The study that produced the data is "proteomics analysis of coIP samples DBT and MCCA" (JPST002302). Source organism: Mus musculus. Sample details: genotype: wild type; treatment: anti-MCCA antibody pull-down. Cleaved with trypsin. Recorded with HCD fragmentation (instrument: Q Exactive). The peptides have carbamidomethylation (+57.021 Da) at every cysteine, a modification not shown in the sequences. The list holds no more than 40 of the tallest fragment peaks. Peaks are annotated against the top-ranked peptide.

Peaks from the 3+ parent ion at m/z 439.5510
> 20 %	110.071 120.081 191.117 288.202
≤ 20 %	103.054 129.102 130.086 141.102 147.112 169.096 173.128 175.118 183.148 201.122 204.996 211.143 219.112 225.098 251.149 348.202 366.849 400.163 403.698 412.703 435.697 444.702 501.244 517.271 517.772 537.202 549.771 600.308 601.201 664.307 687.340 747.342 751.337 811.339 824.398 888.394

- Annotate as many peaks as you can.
  m/z 110.071: imm(H)
m/z 120.081: imm(F)
m/z 141.102: int(AP-CO)
m/z 169.096: int(AP)
m/z 175.118: y1
m/z 183.148: int(PL-CO)
m/z 191.117: a2
m/z 211.143: int(PL)
m/z 219.112: b2
m/z 225.098: int(HS)
m/z 251.149: int(LH)
m/z 288.202: y2
m/z 348.202: int(PLH)
m/z 366.849: y9^3
m/z 412.703: y7-CH4SO^2
m/z 435.697: y7-H2O^2
m/z 444.702: y7^2
m/z 501.244: y8^2
m/z 517.271: y4
m/z 517.772: y9-CH4SO^2
m/z 549.771: y9^2
m/z 600.308: y5-CH4SO
m/z 664.307: y5
m/z 687.340: y6-CH4SO
m/z 751.337: y6
m/z 824.398: y7-CH4SO
m/z 888.394: y7

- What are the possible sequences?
  FAPLHSM[Oxidation]NDLR
Probability correct: 0.99